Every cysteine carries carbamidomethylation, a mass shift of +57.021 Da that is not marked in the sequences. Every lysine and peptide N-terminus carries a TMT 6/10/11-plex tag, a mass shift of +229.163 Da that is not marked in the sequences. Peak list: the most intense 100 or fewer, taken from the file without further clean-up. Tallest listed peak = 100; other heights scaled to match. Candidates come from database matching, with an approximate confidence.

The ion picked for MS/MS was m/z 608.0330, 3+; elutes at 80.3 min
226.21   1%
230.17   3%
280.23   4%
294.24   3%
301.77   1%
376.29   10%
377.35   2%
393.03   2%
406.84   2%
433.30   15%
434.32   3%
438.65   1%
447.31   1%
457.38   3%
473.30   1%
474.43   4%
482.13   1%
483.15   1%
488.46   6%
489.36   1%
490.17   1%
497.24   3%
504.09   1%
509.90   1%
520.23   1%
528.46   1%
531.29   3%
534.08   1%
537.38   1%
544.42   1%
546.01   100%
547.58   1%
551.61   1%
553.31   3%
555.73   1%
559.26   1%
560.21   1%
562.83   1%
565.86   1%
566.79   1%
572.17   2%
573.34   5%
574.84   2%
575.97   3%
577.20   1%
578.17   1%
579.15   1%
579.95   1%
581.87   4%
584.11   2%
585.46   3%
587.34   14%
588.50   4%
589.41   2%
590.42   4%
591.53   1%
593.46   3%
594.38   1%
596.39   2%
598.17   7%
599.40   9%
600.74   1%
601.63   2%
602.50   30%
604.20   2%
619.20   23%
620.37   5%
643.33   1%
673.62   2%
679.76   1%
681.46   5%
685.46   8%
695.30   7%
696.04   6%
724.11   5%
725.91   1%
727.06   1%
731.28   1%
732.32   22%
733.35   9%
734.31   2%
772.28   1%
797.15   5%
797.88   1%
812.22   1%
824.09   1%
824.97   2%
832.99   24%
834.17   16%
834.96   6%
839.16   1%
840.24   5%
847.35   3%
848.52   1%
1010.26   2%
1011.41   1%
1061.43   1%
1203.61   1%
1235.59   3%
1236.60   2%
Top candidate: KPQYDIWGK
How sure: 0.99
PTMs: only the fixed ones
Monoisotopic mass: 1821.0757 Da
Precursor mass error: +0.8 ppm
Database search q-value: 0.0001
From protein: Adenylate cyclase type 8 (Adcy8, P97490)
Residues: 1103-1111
Taxon: Mus musculus
Measured neutral mass: 1821.077 Da
Annotated peaks:
  546.01 b5++
  602.50 b6++
  619.20 y3
  732.32 y4
  433.30 y2
  587.34 b1
  376.29 y1
  733.35 y4 M+1
  695.30 b7++
  488.46 b4++
  724.11 b8++
  620.37 y3 M+1
  588.50 b1 M+1
  847.35 y5
  294.24 b1++
  434.32 y2 M+1
  1235.59 y8
  377.35 y1 M+1
  406.84 b3++
  1236.60 y8 M+1
  848.52 y5 M+1

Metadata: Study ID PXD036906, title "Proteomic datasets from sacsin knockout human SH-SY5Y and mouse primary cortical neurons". Species: Mus musculus. Protein cleavage by trypsin. Fragmentation method: CID. Low-resolution MS/MS; allow 0.5 m/z on fragment masses.